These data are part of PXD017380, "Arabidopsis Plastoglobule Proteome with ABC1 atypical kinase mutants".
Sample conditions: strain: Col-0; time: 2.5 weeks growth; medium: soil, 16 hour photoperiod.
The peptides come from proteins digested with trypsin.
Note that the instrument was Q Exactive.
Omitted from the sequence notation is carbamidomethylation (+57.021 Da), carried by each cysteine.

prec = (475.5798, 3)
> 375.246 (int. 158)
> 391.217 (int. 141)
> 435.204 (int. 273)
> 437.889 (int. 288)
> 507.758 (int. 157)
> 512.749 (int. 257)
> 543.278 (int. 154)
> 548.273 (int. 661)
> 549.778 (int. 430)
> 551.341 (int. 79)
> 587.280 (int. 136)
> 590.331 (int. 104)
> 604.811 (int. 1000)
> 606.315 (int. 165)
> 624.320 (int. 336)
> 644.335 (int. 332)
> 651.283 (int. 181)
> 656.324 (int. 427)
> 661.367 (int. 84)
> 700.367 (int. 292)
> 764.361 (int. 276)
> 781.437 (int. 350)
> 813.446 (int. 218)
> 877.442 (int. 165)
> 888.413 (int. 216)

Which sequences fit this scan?
1. IPEAHILEM(ox)AER - 99%

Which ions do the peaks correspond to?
{"651.283": "y5", "764.361": "y6", "877.442": "y7", "507.758": "y8++", "543.278": "y9++", "656.324": "y11++", "548.273": "b5", "661.367": "b6", "587.280": "y5-CH4SO", "700.367": "y6-CH4SO", "813.446": "y7-CH4SO", "624.320": "y11-CH4SO++"}

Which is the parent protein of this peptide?
Ribonuclease TUDOR 2 (TSN2, Q9FLT0), residues 688 to 699; it is shared, with other genes numbering 1.

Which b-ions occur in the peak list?
b5 and b6.

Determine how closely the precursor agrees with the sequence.
Expected m/z 475.5783; deviation +3.2 ppm.

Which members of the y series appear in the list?
y5, y6, y7, y8, y9 and y11.